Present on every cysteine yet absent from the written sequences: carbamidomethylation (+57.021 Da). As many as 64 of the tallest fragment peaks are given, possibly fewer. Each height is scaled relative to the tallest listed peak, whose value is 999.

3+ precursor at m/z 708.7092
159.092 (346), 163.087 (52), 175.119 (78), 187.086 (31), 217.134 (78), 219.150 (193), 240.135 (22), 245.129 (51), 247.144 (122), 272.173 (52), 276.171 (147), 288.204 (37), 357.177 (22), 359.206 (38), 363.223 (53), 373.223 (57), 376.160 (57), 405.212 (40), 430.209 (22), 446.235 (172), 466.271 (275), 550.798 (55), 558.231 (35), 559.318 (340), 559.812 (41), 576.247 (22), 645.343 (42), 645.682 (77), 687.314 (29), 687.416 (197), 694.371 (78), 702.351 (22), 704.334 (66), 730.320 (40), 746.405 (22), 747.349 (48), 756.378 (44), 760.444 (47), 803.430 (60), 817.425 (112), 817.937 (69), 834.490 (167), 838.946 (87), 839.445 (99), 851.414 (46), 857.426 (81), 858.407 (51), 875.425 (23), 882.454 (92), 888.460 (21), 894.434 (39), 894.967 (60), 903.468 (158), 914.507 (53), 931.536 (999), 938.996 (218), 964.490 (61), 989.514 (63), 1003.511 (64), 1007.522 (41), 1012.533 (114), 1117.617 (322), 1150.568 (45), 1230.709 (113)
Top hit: [+43.0058]-FKEANNFLWPFKLSSPR (moderate, 70%) / FK[+43.0058]EANNFLWPFKLSSPR (very low, 15%)
Protein: Large ribosomal subunit protein uL30 (Rpl7, P14148); Protein positions: 223-239; Taxon: Mus musculus; Measured neutral mass: 2123.106 Da
Explained peaks (first sequence):
159.092 346 immonium W
163.087 52 a1
175.119 78 y1
187.086 31 none
217.134 78 internal-PF-28
219.150 193 none
240.135 22 none
245.129 51 internal-PF
247.144 122 none
272.173 52 y2
276.171 147 internal-FK
288.204 37 none
357.177 22 none
359.206 38 y3
363.223 53 none
373.223 57 internal-PFK
376.160 57 internal-NNF
405.212 40 none
430.209 22 b3-18
446.235 172 y4
466.271 275 y8(2+)
550.798 55 y9-17(2+)
558.231 35 none
559.318 340 y5
559.812 41 none
576.247 22 none
645.343 42 y16(3+)
645.682 77 y16(3+)+i
687.314 29 none
687.416 197 y6
694.371 78 none
702.351 22 none
704.334 66 none
730.320 40 b6-17
746.405 22 y12(2+)
747.349 48 b6
756.378 44 none
760.444 47 none
803.430 60 y13(2+)
817.425 112 none
817.937 69 none
834.490 167 y7
838.946 87 y14(2+)
839.445 99 y14(2+)+i
851.414 46 none
857.426 81 none
858.407 51 none
875.425 23 none
882.454 92 none
888.460 21 none
894.434 39 none
894.967 60 y15-17(2+)
903.468 158 y15(2+)
914.507 53 y8-17
931.536 999 y8
938.996 218 none
964.490 61 none
989.514 63 none
1003.511 64 none
1007.522 41 none
1012.533 114 none
1117.617 322 y9
1150.568 45 none
1230.709 113 y10

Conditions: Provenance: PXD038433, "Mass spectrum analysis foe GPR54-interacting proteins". Sampled organism(s): Mus musculus. Anti-Gpr54 co-IP from RAW264.7 whole-cell lysates; on-bead urea/DTT/iodoacetamide, trypsin digestion; nanoLC C18 (15 cm MagicC18) 100 min acetonitrile gradient; Q Exactive data-dependent top-10 MS/MS; Proteome Discoverer label-free search. Conditions of this sample: strain: RAW264.7; material: macrophage cell line whole-cell lysate; time: 20 minutes; extract: anti-Gpr54 immunoprecipitation, on-bead tryptic digest. The protease used was trypsin. Run on Q Exactive, fragmented with HCD.